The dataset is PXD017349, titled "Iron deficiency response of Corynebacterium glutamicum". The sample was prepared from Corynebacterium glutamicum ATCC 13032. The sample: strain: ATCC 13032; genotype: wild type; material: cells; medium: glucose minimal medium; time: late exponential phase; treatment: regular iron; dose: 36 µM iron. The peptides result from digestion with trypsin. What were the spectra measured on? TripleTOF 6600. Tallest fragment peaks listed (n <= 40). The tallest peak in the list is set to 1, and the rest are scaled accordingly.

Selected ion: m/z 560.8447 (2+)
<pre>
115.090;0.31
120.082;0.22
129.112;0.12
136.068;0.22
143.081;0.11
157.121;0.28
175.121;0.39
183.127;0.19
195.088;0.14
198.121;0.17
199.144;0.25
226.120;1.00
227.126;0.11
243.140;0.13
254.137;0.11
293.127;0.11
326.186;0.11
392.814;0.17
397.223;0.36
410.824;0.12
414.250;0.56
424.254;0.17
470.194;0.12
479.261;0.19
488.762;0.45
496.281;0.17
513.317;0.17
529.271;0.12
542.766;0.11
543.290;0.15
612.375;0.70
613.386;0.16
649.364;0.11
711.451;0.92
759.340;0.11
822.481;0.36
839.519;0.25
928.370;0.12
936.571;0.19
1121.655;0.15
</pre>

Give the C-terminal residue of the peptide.
Arginine, symbol R.

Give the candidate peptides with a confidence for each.
ALPQVVVPAAR [0.99]

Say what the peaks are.
175.121,y1 +R
414.250,y4 +PAA
513.317,y5 +V
711.451,y7 +VV
839.519,y8 +Q
936.571,y9 +P
397.223,y4-NH3
822.481,y8-NH3
143.081,int(AA)
199.144,int(VV)
226.120,int(PQ)

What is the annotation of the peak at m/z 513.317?
It is y5 at m/z 513.317: the last 5 residues (VPAAR), charge 1+.

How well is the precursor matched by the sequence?
Theory gives m/z 560.8455; the error is then -1.4 ppm.

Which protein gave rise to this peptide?
L-glutamate gamma-semialdehyde dehydrogenase (Cgl0099, Q8NU48), residues 102 to 112.

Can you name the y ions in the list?
y1, y4, y5, y7, y8 and y9.